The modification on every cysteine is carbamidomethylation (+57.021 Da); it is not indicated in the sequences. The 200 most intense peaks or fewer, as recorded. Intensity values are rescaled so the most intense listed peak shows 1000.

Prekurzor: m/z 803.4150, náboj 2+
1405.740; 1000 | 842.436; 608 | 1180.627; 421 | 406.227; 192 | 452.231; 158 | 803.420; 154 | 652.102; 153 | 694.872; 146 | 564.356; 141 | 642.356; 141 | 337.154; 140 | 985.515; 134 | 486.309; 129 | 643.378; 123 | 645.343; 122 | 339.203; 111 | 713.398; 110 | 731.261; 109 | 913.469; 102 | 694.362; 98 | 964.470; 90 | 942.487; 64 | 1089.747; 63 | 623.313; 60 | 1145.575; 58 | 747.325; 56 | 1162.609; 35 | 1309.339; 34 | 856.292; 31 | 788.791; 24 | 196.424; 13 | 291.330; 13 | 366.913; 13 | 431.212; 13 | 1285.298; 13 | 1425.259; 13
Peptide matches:
* AEPQPVAAEAPSSVPR - 0.90
Modified residues: none
Chemical formula: C69H112N20O24
Calculated monoisotopic mass: 1604.8158 Da
Cleavages seen: 6 of 15
Protein match: biotin synthase (CHLRE_06g261150v5, A0A2K3DMR7)
Protein positions: 37-52
Cleavage: one end was not made by the enzyme
Order taken from the database: A1-E2, P3-Q4, P5-A7, P11-R16
Ion assignments: 1405.740 [y14], 842.436 [y8], 1180.627 [y12], 642.356 [y6], 339.203 [internal-PVAA], 713.398 [y7], 913.469 [y9], 694.362 [y14-H2O++], 964.470 [b10], 1162.609 [y12-H2O]

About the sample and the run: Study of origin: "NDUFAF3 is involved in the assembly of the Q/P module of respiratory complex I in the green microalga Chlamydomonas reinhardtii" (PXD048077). Organism(s): Chlamydomonas reinhardtii. Protease for the digest: trypsin. The measurements were made on Q Exactive.